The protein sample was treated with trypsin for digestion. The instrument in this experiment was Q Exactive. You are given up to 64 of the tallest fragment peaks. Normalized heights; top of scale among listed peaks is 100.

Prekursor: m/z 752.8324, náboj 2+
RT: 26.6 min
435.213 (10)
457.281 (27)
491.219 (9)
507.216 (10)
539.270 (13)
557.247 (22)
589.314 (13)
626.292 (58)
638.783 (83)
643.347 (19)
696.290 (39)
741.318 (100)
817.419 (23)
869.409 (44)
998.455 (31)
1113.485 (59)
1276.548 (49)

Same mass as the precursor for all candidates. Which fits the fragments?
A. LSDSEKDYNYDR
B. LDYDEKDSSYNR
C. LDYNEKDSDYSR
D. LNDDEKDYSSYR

Option: B; peptide: LDYDEKDSSYNR.

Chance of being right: 99%
Marked peaks:
435.213: y7^2+
491.219: y8-NH3^2+
507.216: b4
557.247: y9^2+
626.292: y5
638.783: y10^2+
696.290: y11^2+
741.318: y6
869.409: y7
998.455: y8
1113.485: y9
1276.548: y10